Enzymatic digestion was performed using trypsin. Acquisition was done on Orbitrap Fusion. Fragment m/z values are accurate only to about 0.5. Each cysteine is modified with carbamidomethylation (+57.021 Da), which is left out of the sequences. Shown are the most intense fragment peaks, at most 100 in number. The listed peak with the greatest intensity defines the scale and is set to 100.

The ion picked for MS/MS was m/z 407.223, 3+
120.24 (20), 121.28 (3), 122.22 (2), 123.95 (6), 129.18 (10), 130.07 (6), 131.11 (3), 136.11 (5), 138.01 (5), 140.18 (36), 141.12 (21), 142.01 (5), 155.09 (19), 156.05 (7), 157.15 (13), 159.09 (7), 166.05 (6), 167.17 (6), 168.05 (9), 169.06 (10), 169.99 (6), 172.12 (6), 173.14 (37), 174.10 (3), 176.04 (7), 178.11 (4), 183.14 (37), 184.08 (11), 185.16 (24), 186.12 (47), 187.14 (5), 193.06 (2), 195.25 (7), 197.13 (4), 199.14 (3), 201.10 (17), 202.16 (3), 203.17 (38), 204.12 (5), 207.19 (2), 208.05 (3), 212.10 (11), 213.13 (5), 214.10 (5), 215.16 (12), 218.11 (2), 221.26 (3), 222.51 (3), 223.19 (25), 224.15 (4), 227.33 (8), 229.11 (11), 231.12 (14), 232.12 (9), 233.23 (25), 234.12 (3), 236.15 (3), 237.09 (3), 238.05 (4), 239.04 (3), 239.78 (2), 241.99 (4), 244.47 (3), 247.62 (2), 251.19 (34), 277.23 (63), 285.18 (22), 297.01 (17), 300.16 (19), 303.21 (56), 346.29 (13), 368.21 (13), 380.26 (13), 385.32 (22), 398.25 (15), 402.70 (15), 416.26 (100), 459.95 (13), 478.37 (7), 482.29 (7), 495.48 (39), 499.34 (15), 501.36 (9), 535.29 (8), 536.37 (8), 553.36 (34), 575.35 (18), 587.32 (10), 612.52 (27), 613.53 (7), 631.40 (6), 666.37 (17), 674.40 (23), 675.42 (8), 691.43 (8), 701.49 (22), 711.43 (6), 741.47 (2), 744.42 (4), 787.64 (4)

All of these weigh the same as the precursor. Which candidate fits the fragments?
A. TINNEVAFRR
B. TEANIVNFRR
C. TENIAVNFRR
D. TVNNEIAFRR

Answer B: TEANIVNFRR. The b and y ion matches total 4 for A, 11 for B, 8 for C and 4 for D.

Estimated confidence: 99%
Labelled peaks: 120.24 -> immonium F; 157.15 -> y1-18; 203.17 -> a2; 231.12 -> b2; 346.29 -> y5^2; 398.25 -> b4-18; 402.70 -> y6^2; 416.26 -> b4; 459.95 -> y7^2; 478.37 -> y3; 495.48 -> y8^2; 575.35 -> y4-17; 691.43 -> y5